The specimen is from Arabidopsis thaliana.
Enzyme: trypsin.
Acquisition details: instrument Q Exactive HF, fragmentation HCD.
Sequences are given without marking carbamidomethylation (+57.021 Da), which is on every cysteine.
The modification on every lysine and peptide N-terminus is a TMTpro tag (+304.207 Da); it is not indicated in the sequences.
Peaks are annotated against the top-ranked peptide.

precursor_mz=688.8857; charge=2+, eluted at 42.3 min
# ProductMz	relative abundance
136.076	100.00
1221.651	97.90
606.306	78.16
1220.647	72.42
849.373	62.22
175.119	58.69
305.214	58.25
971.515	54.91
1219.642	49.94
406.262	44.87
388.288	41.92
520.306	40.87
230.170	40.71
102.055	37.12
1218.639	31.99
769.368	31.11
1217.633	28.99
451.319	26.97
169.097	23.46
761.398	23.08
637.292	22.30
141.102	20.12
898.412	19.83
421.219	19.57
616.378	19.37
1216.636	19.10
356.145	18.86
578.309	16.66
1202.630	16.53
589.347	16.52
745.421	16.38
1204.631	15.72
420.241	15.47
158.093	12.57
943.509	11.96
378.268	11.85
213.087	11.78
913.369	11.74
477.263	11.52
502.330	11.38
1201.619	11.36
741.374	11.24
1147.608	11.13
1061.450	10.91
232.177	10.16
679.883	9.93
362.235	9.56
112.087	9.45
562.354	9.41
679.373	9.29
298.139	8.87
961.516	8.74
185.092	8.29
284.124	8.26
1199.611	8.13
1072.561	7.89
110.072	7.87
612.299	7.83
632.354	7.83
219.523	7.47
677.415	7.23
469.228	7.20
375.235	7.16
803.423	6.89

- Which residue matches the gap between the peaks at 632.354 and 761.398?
  Observed difference: 129.044. Matching residue: glutamate (E). Residue mass: 129.043.

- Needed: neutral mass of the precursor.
  The calculation (m/z − 1.00728) × 2 returns 1375.757 Da.

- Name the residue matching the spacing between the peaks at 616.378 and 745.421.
  The residue mass of glutamate (E) is 129.043, which matches the gap of 129.043.

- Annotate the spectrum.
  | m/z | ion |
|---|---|
| 102.055 | E immonium |
| 112.087 | R-NH3 immonium |
| 158.093 | y1-NH3 |
| 175.119 | y1 |
| 305.214 | whole tag |
| 378.268 | a1 |
| 406.262 | b1 |
| 616.378 | y6 |
| 632.354 | b3 |
| 679.883 | p-H2O^2 |
| 745.421 | y7 |
| 761.398 | b4 |
| 943.509 | b6-H2O |
| 961.516 | b6 |
| 971.515 | y9 |

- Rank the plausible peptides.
  TPEEISVAAR (prob. 90%)
Likely interfering peptide: DGEYEPAEKPDPDTDYM[Oxidation]R (4+), giving b2 477.263, b3 606.306, b4 769.368, b5 898.412, y7 913.369